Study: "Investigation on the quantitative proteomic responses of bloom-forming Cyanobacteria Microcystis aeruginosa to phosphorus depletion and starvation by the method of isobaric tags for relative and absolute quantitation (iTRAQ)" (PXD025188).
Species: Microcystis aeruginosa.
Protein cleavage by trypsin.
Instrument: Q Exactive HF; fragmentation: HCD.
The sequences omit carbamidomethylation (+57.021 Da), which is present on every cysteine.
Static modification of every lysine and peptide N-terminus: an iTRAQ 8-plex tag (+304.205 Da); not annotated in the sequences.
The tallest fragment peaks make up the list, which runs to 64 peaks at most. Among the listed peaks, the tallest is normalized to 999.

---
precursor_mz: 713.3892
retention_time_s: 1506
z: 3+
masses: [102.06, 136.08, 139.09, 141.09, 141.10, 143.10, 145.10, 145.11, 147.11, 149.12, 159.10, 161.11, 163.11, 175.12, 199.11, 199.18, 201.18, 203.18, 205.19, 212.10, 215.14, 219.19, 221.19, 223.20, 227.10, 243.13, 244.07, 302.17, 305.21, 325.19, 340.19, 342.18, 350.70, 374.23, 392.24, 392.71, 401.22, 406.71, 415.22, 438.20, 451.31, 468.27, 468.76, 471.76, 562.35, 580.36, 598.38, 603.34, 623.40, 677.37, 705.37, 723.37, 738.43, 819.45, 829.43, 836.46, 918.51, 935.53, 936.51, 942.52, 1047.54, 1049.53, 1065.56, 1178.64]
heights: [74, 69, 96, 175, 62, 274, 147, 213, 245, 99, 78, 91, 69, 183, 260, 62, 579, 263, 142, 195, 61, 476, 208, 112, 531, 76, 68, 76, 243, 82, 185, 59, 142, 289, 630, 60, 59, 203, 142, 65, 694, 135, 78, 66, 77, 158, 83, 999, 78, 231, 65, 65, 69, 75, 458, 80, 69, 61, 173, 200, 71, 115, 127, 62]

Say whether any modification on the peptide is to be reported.
No, none.

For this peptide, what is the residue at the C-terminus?
K, lysine.

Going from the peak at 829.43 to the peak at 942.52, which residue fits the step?
That is a gap of 113.09, so it matches leucine or isoleucine (L/I) (residue mass 113.08).

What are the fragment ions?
{"immonium E": 102.06, "cleaved tag": 305.21, "internal-PEL": 340.19, "b1": 392.24, "internal-PNPE": 438.20, "y1": 451.31, "y5-H2O 2+": 468.76, "y2-H2O": 562.35, "y2": 580.36, "b3": 603.34, "b5": 829.43, "y5-H2O": 936.51, "b6": 942.52, "y6-H2O": 1065.56, "y7-H2O": 1178.64}

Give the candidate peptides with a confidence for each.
{"SPNPELLELTCEK": "confident, 99%"}

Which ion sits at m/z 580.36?
The annotation at m/z 580.36 is y2, which stands for the last 2 residues (EK), charge 1+.

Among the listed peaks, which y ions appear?
y1 and y2.